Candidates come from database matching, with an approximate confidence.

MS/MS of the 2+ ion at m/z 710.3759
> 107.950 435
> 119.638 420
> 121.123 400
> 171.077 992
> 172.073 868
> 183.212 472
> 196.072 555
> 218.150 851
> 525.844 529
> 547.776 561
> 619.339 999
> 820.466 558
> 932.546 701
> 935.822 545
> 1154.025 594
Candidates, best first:
1. GNNTTSLLSQSVAK	fairly confident
Mods: none; Formula: C58H102N18O23; Monoisotopic mass: 1418.7365 Da; Bonds covered: 4 of 13; Protein's organism: Mus musculus; Precursor neutral mass: 1418.737 Da; Order not shown by the fragments: G1-N2, N3-T5, S6-L8, S9-V12, A13-K14
Identified fragments: 218.150 is y2+ +AK, 619.339 is y6+, 932.546 is y9+ +SLL, 172.073 is b2+ +GN

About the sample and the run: Derived from Mus musculus. The sample: material: heart mitochondria; extract: digitonin, BN-PAGE gel slices. Digest: trypsin. The mass spectrometer used for acquisition was Q Exactive. The peak lists were processed by MaxQuant, which moves fragments of known charge to their 1+ m/z.